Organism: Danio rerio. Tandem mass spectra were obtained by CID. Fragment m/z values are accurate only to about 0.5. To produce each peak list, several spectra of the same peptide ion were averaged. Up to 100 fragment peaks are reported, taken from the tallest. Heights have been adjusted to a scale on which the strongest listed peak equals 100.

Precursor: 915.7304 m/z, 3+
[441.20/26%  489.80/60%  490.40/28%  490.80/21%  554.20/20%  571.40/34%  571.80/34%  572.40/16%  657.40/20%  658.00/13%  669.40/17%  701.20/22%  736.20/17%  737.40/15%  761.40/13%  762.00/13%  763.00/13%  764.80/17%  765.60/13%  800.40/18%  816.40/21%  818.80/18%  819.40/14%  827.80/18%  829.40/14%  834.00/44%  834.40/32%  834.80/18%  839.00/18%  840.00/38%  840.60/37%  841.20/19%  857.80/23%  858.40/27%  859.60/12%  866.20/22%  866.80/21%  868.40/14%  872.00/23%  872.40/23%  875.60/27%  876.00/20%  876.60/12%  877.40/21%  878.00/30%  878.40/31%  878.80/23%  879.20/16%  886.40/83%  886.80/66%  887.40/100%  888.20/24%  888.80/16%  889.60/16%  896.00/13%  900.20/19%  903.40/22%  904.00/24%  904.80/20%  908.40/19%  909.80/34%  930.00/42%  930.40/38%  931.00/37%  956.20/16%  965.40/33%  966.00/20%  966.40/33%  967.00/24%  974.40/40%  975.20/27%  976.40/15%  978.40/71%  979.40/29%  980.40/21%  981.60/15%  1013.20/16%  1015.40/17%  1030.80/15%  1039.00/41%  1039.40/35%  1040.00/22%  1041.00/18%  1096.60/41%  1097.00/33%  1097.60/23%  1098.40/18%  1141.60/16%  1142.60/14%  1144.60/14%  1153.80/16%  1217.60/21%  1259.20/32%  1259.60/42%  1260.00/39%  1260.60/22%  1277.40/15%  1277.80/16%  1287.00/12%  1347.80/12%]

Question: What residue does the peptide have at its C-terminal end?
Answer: It is arginine (R).

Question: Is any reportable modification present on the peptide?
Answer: Yes, report acetylation on the N-terminus, oxidation on M20 and carbamidomethylation on C22.

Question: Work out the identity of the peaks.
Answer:
mz,ion
978.40,y8
489.80,y8^2
1141.60,y9
571.40,y9^2
764.80,y14^2
800.40,y15^2
857.80,y16^2
886.40,y17^2
930.00,y18^2
965.40,y19^2
1039.00,y20^2
1096.60,y21^2
1259.20,y24^2
441.20,b4
554.20,b5
669.40,b6
816.40,b7
887.40,b8
974.40,b9
1217.60,b12
909.80,p-H2O^3
979.40,y8+i
1142.60,y9+i

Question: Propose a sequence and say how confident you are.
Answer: (+42.01)-ADPDLDFASGDAGASATYPM(+15.99)QC(+57.02)SALR
Match probability: 99%

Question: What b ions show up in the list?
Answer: b4, b5, b6, b7, b8, b9 and b12.

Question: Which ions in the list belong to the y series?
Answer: y8, y9, y14, y15, y16, y17, y18, y19, y20, y21 and y24.

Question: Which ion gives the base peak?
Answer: The peak at m/z 887.40 is assigned to b8, which represents the first 8 residues (ADPDLDFA), charge 1+.